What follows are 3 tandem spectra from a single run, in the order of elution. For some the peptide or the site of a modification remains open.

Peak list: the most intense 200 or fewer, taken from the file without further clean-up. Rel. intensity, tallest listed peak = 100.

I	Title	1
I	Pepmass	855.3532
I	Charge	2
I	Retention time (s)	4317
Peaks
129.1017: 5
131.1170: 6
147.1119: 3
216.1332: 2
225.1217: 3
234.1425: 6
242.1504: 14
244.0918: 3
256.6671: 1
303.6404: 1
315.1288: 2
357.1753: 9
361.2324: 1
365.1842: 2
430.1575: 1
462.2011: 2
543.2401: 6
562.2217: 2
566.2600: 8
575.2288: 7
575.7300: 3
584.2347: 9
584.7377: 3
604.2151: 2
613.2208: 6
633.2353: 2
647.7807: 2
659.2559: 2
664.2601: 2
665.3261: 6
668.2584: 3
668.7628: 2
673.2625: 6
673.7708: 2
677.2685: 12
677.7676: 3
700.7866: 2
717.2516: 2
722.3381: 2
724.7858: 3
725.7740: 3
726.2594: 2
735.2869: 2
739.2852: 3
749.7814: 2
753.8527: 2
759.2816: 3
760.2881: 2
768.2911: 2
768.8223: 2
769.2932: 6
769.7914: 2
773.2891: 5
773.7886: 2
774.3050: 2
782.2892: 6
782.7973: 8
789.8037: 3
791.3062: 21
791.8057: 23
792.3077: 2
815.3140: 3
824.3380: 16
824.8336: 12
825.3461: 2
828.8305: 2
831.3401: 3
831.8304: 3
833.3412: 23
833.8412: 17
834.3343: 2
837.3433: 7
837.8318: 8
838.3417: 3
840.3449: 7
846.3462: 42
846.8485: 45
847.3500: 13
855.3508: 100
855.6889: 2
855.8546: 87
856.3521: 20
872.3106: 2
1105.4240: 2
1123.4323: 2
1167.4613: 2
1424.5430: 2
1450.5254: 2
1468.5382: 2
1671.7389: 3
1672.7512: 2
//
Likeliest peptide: IQDADYATEVSNMSK + a calcium ion in place of two protons (+37.947 Da) (site open), probability 0.90
Labelled peaks: 129.1017 is y1-18 | 147.1119 is y1 | 216.1332 is y2-18 | 225.1217 is b2-17 | 234.1425 is y2 | 242.1504 is b2 | 244.0918 is internal QD | 315.1288 is internal QDA | 357.1753 is b3 | 365.1842 is y3 | 430.1575 is internal QDAD | 462.2011 is y4-17 | 543.2401 is b5 | 566.2600 is y5 | 575.2288 is y10-18^2 | 575.7300 is y10-18^2 isotope | 584.2347 is y10^2 | 584.7377 is y10^2 isotope | 633.2353 is y11-17^2 | 665.3261 is y6 | 668.2584 is y12-18^2 | 668.7628 is y12-18^2 isotope | 677.2685 is y12^2 | 677.7676 is y12^2 isotope | 725.7740 is y13-18^2 | 726.2594 is y13-17^2 | 789.8037 is y14-18^2 | 846.3462 is precursor-18^2 | 846.8485 is precursor-18^2 isotope | 847.3500 is precursor-18^2 2nd isotope | 855.3508 is precursor^2 | 855.8546 is precursor^2 isotope | 856.3521 is precursor^2 2nd isotope | 1167.4613 is y10 | 1450.5254 is y13-18 | 1468.5382 is y13

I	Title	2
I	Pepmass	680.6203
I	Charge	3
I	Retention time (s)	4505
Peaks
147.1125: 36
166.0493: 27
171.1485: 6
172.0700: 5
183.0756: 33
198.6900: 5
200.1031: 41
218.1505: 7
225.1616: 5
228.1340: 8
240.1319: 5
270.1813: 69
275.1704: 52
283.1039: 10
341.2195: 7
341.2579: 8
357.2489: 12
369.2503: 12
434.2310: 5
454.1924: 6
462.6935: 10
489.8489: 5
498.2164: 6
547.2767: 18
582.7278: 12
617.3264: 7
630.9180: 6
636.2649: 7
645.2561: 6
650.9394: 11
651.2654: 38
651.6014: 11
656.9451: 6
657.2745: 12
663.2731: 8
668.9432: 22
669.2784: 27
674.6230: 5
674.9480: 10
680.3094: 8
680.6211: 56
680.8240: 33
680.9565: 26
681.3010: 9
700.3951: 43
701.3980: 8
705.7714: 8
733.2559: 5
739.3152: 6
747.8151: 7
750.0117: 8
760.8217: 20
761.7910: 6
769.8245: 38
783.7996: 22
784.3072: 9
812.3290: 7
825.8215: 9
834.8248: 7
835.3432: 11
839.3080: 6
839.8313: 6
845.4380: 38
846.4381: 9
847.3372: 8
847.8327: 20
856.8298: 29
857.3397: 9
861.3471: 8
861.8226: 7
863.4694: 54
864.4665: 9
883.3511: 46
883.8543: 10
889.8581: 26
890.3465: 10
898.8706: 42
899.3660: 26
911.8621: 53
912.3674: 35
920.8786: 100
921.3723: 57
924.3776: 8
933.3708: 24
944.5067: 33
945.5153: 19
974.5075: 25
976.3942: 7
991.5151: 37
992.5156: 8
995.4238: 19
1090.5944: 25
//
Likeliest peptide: AQGNMPAYGYTPPYTDGAK and a calcium ion in place of two protons (+37.947 Da), position not fixed by the fragments, probability 0.40 / something unlisted, probability 0.60
Labelled peaks: 147.1125 is y1 | 183.0756 is b2-17 | 200.1031 is b2 | 218.1505 is y2 | 275.1704 is y3 | 656.9451 is y18^3 | 657.2745 is y18^3 isotope | 674.6230 is precursor-18^3 | 674.9480 is precursor-17^3 | 680.6211 is precursor^3 | 680.9565 is precursor^3 isotope | 760.8217 is y14-18^2 | 769.8245 is y14^2 | 835.3432 is y15^2 | 883.3511 is y16-18^2 | 883.8543 is y16-18^2 isotope | 911.8621 is y17-18^2 | 912.3674 is y17-18^2 isotope | 920.8786 is y17^2 | 921.3723 is y17^2 isotope | 976.3942 is y18-17^2

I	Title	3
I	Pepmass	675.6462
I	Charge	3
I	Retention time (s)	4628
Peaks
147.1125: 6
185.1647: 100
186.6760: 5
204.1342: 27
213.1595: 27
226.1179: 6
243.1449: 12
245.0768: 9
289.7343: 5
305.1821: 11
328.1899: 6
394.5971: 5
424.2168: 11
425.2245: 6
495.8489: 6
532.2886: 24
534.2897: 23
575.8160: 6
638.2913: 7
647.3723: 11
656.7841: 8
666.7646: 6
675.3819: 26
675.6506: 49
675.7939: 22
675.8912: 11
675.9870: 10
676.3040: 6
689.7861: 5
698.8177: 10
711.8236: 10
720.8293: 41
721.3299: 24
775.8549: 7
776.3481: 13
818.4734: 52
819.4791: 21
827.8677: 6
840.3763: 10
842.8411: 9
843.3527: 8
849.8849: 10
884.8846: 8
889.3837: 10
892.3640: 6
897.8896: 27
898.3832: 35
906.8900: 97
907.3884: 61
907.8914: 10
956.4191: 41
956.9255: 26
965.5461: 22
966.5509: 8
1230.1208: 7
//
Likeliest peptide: IVDEQPGAEC(+57.02)QLIGTATGK plus a calcium ion in place of two protons (+37.947 Da), site not determined, probability 0.90
Labelled peaks: 147.1125 is y1 | 185.1647 is a2 | 204.1342 is y2 | 213.1595 is b2 | 226.1179 is internal QP | 245.0768 is internal DE | 305.1821 is y3 | 328.1899 is b3 | 534.2897 is y6 | 647.3723 is y7 | 675.6506 is precursor^3 | 675.9870 is precursor^3 isotope | 711.8236 is y14-18^2 | 720.8293 is y14^2 | 721.3299 is y14^2 isotope | 775.8549 is y15-18^2 | 776.3481 is y15-17^2 | 840.3763 is y16-18^2 | 897.8896 is y17-18^2 | 898.3832 is y17-17^2 | 906.8900 is y17^2 | 907.3884 is y17^2 isotope | 907.8914 is y17^2 2nd isotope | 956.4191 is y18^2 | 956.9255 is y18^2 isotope

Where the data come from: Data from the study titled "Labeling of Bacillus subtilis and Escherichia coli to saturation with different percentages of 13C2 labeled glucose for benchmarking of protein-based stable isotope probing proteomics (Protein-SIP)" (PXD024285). Organisms in this study: Escherichia coli and Bacillus subtilis subsp. subtilis 6051-HGW. Conditions of this sample: strain: K12; material: cells; medium: M9 minimal medium with glucose; treatment: glucose-2-13C labeling; dose: 0% 13C2 glucose (natural abundance). Peptides were produced with trypsin as the protease. Fragmentation by HCD; spectra measured on Q Exactive Plus.